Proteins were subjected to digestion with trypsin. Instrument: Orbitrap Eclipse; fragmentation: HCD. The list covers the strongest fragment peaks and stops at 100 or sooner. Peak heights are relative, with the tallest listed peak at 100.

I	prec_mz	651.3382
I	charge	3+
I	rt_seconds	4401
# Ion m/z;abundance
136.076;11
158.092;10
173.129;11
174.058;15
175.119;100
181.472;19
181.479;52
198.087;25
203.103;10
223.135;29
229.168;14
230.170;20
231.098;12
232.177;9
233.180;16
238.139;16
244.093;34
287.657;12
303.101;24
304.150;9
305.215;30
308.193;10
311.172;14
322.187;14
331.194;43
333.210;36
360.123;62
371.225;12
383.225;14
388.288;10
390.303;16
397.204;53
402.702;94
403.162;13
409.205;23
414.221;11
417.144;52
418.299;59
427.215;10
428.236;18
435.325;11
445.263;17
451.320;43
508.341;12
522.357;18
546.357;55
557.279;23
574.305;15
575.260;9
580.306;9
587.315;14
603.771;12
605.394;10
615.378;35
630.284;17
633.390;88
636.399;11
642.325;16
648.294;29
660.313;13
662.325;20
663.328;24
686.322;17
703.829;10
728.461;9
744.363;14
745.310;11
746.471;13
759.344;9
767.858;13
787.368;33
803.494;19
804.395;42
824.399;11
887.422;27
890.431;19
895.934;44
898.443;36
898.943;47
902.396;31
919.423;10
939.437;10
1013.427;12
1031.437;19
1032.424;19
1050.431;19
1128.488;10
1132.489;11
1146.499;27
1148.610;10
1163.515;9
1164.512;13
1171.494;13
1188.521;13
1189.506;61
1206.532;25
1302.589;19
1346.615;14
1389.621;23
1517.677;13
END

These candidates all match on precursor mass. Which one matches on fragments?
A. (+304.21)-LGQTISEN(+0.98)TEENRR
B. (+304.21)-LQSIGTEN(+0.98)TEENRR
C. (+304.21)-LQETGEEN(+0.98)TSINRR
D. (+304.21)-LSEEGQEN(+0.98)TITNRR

B = (+304.21)-LQSIGTEN(+0.98)TEENRR. b and y ion matches: 11 for A, 20 for B, 7 for C and 5 for D.

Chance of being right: 99%
Fragment ions: 175.119 y1, 445.263 y3, 223.135 y3²⁺, 574.305 y4, 287.657 y4²⁺, 804.395 y6, 402.702 y6²⁺, 919.423 y7, 575.260 y9²⁺, 1206.532 y10, 603.771 y10²⁺, 660.313 y11²⁺, 703.829 y12²⁺, 767.858 y13²⁺, 418.299 b1, 546.357 b2, 633.390 b3, 746.471 b4, 803.494 b5, 1148.610 b8, 158.092 y1-NH3, 428.236 y3-NH3, 557.279 y4-NH3, 686.322 y5-NH3, 787.368 y6-NH3, 902.396 y7-NH3, 1031.437 y8-NH3, 1132.489 y9-NH3, 1188.521 y10-H2O, 1189.506 y10-NH3, 1302.589 y11-NH3, 1389.621 y12-NH3, 1517.677 y13-NH3, 759.344 y13-NH3²⁺, 615.378 b3-H2O, 728.461 b4-H2O, 390.303 a1, 605.394 a3, 203.103 internal TE-CO, 231.098 internal TE, 244.093 internal EN, 305.215 intact tag